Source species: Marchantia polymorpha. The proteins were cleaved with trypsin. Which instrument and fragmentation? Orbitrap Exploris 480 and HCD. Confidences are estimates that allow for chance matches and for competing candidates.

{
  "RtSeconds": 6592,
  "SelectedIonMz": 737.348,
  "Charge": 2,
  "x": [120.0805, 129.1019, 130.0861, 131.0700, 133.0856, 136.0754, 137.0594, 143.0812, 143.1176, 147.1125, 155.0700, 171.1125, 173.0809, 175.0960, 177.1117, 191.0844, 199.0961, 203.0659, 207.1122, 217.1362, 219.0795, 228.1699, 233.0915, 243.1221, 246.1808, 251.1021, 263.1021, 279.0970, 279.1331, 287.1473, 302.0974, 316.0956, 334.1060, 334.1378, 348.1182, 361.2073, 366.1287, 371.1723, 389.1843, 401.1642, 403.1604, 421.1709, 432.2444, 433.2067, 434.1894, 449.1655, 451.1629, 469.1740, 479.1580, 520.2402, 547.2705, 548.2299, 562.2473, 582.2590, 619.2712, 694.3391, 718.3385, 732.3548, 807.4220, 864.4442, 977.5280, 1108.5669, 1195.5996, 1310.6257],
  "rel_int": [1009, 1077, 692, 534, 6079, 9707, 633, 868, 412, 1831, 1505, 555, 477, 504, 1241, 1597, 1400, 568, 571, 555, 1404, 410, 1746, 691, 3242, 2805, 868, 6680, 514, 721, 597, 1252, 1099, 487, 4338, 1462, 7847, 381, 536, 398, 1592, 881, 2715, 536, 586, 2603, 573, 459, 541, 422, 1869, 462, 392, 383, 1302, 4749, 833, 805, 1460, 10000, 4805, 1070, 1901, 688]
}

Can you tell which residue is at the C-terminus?
It is lysine (K).

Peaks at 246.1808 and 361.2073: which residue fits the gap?
Between the peaks lies a gap of 115.0265, matching aspartate (D), for which the residue mass is 115.0269.

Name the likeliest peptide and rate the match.
YDSMLGIFDADVK
Probability: 99%

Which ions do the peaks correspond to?
120.0805	imm(F)
129.1019	y1-18
130.0861	y1-17
136.0754	imm(Y)
143.1176	LG-28 internal
147.1125	y1
171.1125	LG internal
191.0844	SM-28 internal
203.0659	DS internal
219.0795	SM internal
228.1699	y2-18
246.1808	y2
251.1021	a2
263.1021	FD internal
279.0970	b2
302.0974	DAD internal
316.0956	DSM-18 internal
334.1060	DSM internal
334.1378	FDA internal
348.1182	b3-18
361.2073	y3
366.1287	b3
389.1843	SMLG internal
401.1642	DADV internal
432.2444	y4
433.2067	GIFD internal
449.1655	FDAD internal
479.1580	b4-18
547.2705	y5
694.3391	y6
807.4220	y7
864.4442	y8
977.5280	y9
1108.5669	y10
1195.5996	y11
1310.6257	y12

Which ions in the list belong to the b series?
b2 and b3.